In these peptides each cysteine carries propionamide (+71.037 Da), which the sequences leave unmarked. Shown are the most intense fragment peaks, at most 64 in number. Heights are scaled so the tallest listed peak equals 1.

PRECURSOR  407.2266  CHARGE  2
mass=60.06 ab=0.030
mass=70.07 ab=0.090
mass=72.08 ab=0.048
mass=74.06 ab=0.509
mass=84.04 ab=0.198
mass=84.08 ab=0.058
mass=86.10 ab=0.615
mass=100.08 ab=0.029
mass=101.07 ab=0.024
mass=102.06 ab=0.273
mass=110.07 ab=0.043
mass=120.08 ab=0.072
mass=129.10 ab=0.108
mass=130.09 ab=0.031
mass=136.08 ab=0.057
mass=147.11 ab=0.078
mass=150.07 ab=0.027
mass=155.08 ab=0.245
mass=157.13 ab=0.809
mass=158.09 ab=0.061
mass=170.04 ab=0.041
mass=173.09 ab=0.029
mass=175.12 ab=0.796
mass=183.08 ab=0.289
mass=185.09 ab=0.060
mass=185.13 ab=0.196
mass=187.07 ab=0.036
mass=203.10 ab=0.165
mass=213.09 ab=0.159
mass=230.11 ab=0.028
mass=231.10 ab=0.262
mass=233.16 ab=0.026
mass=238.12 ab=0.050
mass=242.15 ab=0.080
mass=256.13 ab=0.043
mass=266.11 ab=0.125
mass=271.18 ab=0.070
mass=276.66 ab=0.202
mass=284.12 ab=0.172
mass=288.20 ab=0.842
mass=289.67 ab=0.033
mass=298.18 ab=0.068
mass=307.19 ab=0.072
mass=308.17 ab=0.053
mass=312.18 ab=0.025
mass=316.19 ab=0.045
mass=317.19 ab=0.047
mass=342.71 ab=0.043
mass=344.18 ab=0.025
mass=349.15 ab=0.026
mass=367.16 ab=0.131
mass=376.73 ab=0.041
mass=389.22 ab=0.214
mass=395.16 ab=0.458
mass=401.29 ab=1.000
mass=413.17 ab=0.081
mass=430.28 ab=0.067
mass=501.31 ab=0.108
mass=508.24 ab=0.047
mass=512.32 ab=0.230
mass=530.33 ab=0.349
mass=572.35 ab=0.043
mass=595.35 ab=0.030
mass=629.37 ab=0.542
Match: (pyro)-QTAELLR, confident, 99%
Modifications: cyclisation to pyroglutamate on the N-terminus
Chemical formula: C35H60N10O12
Theoretical neutral mass: 812.4392 Da
Explained intensity: 59%
Backbone bonds with an ion: 5 of 6
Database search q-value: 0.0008
Protein match: t-SNARE domain containing 1 (TSNARE1, A0A3Q1MIK3)
Protein positions: 305-311
Precursor neutral mass: 812.439 Da
Order not shown by the fragments: Q1-T2
Ions assigned:
mass=60.06 ab=0.030 label=unassigned
mass=70.07 ab=0.090 label=unassigned
mass=72.08 ab=0.048 label=unassigned
mass=74.06 ab=0.509 label=immonium T
mass=84.04 ab=0.198 label=a1
mass=84.08 ab=0.058 label=unassigned
mass=86.10 ab=0.615 label=immonium L/I
mass=100.08 ab=0.029 label=unassigned
mass=101.07 ab=0.024 label=immonium Q
mass=102.06 ab=0.273 label=immonium E
mass=110.07 ab=0.043 label=unassigned
mass=120.08 ab=0.072 label=unassigned
mass=129.10 ab=0.108 label=unassigned
mass=130.09 ab=0.031 label=unassigned
mass=136.08 ab=0.057 label=unassigned
mass=147.11 ab=0.078 label=unassigned
mass=150.07 ab=0.027 label=unassigned
mass=155.08 ab=0.245 label=internal TA-H2O
mass=157.13 ab=0.809 label=unassigned
mass=158.09 ab=0.061 label=y1-NH3
mass=170.04 ab=0.041 label=unassigned
mass=173.09 ab=0.029 label=internal TA
mass=175.12 ab=0.796 label=y1
mass=183.08 ab=0.289 label=unassigned
mass=185.09 ab=0.060 label=a2
mass=185.13 ab=0.196 label=unassigned
mass=187.07 ab=0.036 label=unassigned
mass=203.10 ab=0.165 label=unassigned
mass=213.09 ab=0.159 label=b2
mass=230.11 ab=0.028 label=unassigned
mass=231.10 ab=0.262 label=unassigned
mass=233.16 ab=0.026 label=unassigned
mass=238.12 ab=0.050 label=unassigned
mass=242.15 ab=0.080 label=unassigned
mass=256.13 ab=0.043 label=a3
mass=266.11 ab=0.125 label=b3-H2O
mass=271.18 ab=0.070 label=y2-NH3
mass=276.66 ab=0.202 label=unassigned
mass=284.12 ab=0.172 label=b3
mass=288.20 ab=0.842 label=y2
mass=289.67 ab=0.033 label=unassigned
mass=298.18 ab=0.068 label=unassigned
mass=307.19 ab=0.072 label=unassigned
mass=308.17 ab=0.053 label=unassigned
mass=312.18 ab=0.025 label=unassigned
mass=316.19 ab=0.045 label=unassigned
mass=317.19 ab=0.047 label=unassigned
mass=342.71 ab=0.043 label=y6-H2O^2
mass=344.18 ab=0.025 label=unassigned
mass=349.15 ab=0.026 label=unassigned
mass=367.16 ab=0.131 label=unassigned
mass=376.73 ab=0.041 label=unassigned
mass=389.22 ab=0.214 label=unassigned
mass=395.16 ab=0.458 label=b4-H2O
mass=401.29 ab=1.000 label=y3
mass=413.17 ab=0.081 label=b4
mass=430.28 ab=0.067 label=unassigned
mass=501.31 ab=0.108 label=unassigned
mass=508.24 ab=0.047 label=b5-H2O
mass=512.32 ab=0.230 label=y4-H2O
mass=530.33 ab=0.349 label=y4
mass=572.35 ab=0.043 label=unassigned
mass=595.35 ab=0.030 label=unassigned
mass=629.37 ab=0.542 label=unassigned
Likely interfering peptide: AIGAALAAR/2 at m/z 407.25, with b2 185.13, b3 242.15, y3 317.19, y4 430.28, y5 501.31, y6 572.35, y7 629.37

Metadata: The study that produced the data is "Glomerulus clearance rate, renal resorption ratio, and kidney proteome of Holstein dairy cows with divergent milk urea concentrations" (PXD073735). Organism: Bos taurus. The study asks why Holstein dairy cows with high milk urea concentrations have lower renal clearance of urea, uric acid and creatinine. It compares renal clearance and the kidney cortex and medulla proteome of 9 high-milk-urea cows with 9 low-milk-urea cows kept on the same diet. Experimental condition: strain: German Holstein; material: kidney cortex and medulla; medium: total mixed ration, 15% crude protein. The protein sample was treated with trypsin for digestion. MS/MS acquired on Q Exactive HF.